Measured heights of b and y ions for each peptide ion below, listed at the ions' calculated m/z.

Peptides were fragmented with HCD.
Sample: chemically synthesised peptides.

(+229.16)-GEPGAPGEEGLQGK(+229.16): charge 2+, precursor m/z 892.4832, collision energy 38
287.192 24 b1
376.276 17 y1
416.234 100 b2
433.297 43 y2
513.287 7 b3
561.356 27 y3
570.308 31 b4
572.314 14 y9^2
607.833 2 y10^2
641.346 49 b5
674.440 7 y4
684.870 5 y12^2
731.461 24 y5
738.398 1 b6
795.420 3 b7
860.504 12 y6
924.462 7 b8
1046.568 6 y8
1053.505 5 b9
1110.526 5 b10
1143.621 37 y9
1214.658 4 y10
1223.611 3 b11
1271.679 3 y11
1351.669 3 b12
1368.732 16 y12

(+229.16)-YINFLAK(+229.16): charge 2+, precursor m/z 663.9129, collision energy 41
376.276 52 y1
393.234 100 b1
447.313 53 y2
506.318 34 b2
560.397 29 y3
620.361 52 b3
707.465 18 y4
767.429 38 b4
821.508 25 y5
880.513 22 b5
934.592 16 y6
951.550 9 b6

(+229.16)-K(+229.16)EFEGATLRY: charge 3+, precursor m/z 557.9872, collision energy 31
182.081 10 y1
294.218 12 b1^2
338.182 4 y2
358.739 41 b2^2
432.273 20 b3^2
451.266 2 y3
496.794 48 b4^2
525.305 18 b5^2
560.824 58 b6^2
611.348 100 b7^2
623.351 6 y5
667.890 42 b8^2
680.373 36 y6
809.415 16 y7
956.484 20 y8
1085.526 12 y9